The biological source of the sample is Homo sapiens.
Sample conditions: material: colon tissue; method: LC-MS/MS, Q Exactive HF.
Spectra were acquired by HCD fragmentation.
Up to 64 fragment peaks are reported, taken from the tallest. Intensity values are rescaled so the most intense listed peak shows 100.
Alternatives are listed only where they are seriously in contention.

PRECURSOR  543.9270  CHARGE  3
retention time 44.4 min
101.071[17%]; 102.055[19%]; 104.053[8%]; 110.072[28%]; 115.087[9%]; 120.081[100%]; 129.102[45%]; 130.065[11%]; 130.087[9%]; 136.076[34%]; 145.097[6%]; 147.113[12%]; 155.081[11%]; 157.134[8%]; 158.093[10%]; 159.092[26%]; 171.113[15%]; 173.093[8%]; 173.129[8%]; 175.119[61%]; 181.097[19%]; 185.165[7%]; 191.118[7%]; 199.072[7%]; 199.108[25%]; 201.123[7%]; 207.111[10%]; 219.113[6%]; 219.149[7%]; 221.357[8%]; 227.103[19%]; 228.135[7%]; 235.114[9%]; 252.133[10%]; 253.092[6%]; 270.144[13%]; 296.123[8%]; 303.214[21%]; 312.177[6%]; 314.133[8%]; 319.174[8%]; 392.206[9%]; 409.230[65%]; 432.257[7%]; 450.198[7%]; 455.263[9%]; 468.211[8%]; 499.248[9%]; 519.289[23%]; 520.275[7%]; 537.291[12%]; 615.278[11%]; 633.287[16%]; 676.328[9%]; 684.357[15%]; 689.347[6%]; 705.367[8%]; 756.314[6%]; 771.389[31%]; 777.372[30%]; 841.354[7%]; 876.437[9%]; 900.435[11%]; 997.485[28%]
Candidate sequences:
1) PTAFSEPESFQPHR 99%
Modified residues: none; Formula: C73H104N20O23; Monoisotopic mass: 1628.7583 Da; Mass error: +0.5 ppm; Intensity explained: 60%; Bond coverage: 10 of 13; Taxon: Homo sapiens; Neutral mass: 1628.759 Da; Residues whose order the peaks leave open: P1-T2, F4-E6
Assignments: 101.071: imm(Q); 102.055: imm(E); 110.072: imm(H); 120.081: imm(F); 145.097: int TA-CO; 155.081: int TA-H2O; 158.093: y1-NH3+; 171.113: a2+; 173.093: int TA; 175.119: y1+; 181.097: b2-H2O+; 191.118: int AF-CO; 199.108: b2+; 219.113: int AF; 227.103: int EP; 252.133: b3-H2O+; 270.144: b3+; 296.123: int SEP-H2O; 312.177: y2+; 314.133: int SEP; 392.206: y3-NH3+; 409.230: y3+; 499.248: y8++; 537.291: y4+; 615.278: b6-H2O+; 633.287: b6+; 684.357: y5+; 771.389: y6+; 900.435: y7+; 997.485: y8+